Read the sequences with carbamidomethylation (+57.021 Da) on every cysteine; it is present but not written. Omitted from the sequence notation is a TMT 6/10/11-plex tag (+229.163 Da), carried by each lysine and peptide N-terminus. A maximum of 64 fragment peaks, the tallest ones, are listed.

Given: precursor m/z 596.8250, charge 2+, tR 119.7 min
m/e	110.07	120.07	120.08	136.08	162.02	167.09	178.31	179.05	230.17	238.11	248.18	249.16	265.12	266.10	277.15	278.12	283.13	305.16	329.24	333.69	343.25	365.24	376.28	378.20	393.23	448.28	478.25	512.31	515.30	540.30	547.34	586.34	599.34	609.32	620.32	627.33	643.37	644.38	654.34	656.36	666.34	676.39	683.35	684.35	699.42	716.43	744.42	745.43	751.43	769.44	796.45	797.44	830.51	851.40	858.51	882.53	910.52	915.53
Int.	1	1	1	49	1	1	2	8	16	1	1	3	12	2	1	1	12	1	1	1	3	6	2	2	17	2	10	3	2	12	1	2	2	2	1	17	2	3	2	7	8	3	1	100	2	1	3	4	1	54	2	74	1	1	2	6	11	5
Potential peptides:
- YFSGLIYT	secure
Modified residues: only the fixed ones | Formula: C56[13C]4H86N9[15N]O15 | Calculated monoisotopic mass: 1191.6379 Da | Intensity explained: 84% | Bonds covered: 7 of 7 | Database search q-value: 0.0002 | Organism: Mus musculus | Measured neutral mass: 1191.635 Da
Peak labels:
ion	m/z
y1	120.07
Imm-F	120.08
Imm-Y	136.08
cleaved tag	230.17
int. IY-CO	249.16
y2-H2O	265.12
int. IY	277.15
y2	283.13
a1	365.24
y3-H2O	378.20
b1	393.23
a2	512.31
b2	540.30
a3	599.34
b3-H2O	609.32
b3	627.33
a4	656.36
b4-H2O	666.34
b4	684.35
a5	769.44
b5	797.44
a6	882.53
b6	910.52

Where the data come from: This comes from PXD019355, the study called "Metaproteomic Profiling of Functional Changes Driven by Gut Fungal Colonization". Sampled organism(s): Mus musculus. Conditions of this sample: material: jejunal tissue. The digest was prepared with trypsin. The measurements used Orbitrap Fusion Lumos as the mass spectrometer and HCD for fragmentation.